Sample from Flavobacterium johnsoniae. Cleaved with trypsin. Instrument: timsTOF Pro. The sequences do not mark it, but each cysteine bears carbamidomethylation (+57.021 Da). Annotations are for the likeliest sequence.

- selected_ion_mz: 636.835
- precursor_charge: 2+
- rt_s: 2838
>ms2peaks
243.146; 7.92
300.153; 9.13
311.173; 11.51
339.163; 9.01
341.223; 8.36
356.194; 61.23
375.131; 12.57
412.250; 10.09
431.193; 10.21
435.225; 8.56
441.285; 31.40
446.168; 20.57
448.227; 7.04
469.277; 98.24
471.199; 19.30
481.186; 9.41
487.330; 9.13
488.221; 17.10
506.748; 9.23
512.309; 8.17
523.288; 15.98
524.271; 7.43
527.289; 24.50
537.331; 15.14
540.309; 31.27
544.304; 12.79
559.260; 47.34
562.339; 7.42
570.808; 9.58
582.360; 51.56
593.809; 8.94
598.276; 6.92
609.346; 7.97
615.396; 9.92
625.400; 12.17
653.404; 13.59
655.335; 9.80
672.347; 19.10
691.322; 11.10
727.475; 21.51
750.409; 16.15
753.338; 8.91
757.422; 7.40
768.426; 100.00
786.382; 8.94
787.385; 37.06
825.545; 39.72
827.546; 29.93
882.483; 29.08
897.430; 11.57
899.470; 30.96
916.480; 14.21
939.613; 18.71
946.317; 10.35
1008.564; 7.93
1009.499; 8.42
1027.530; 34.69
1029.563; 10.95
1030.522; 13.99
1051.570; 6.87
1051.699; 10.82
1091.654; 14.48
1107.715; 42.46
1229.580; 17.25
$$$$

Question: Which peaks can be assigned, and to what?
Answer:
* 356.194 = b3 +IQN
* 469.277 = b4 +I
* 582.360 = b5 +I
* 653.404 = b6 +A
* 768.426 = b7 +D
* 899.470 = b8 +M
* 1027.530 = b9 +Q
* 488.221 = y4-NH3
* 786.382 = y7-H2O
* 339.163 = b3-NH3
* 750.409 = b7-H2O
* 441.285 = a4

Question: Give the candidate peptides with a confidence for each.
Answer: IQNIIADMQLN, probability 99%